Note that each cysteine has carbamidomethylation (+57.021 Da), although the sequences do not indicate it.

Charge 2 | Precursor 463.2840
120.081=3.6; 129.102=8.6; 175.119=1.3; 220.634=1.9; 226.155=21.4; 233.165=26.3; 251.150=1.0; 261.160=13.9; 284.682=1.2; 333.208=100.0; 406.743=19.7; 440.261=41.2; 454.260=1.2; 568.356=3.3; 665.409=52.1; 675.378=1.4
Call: IFPKPPAR
Posterior probability: 99%
Chemical formula: C45H72N12O9 | Calculated mass: 924.5545 Da | Error: -1.2 ppm | Order not fixed by the main ion series: P5-A7
Fragment ions: 120.081 [imm. F], 175.119 [y1], 220.634 [y4^2], 226.155 [internal-PK], 233.165 [a2], 261.160 [b2], 284.682 [y5^2], 333.208 [y6^2], 406.743 [y7^2], 440.261 [y4], 568.356 [y5], 665.409 [y6]

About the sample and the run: Conditions of this sample: run type: standard. The method of fragmentation was HCD. Sample: chemically synthesised peptides.